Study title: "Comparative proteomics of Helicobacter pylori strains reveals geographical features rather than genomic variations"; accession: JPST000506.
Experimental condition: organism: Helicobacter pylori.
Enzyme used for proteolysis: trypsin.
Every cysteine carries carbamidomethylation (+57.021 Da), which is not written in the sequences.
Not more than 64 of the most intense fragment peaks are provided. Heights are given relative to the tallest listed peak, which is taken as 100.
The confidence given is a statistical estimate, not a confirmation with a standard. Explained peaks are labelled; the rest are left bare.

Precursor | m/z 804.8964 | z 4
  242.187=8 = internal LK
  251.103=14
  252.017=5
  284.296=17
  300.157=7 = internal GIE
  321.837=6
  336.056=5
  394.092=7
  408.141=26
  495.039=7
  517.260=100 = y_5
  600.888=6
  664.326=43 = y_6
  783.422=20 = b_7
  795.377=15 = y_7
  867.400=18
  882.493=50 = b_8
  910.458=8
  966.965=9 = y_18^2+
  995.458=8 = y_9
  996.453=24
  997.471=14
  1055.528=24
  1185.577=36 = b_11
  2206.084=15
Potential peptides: {"TLLKPDDVMDGVASMIHEVGIEAMFPDGTK": "probable"}
Mods: none; Mass error: +0.4 ppm; Explained intensity: 60%; Backbone bonds with an ion: 8 of 29; Taxon: Helicobacter pylori; Precursor neutral mass: 3215.556 Da; Residues whose order the peaks leave open: T1-D7, M9-G11, A13-I21, E22-A23, P26-K30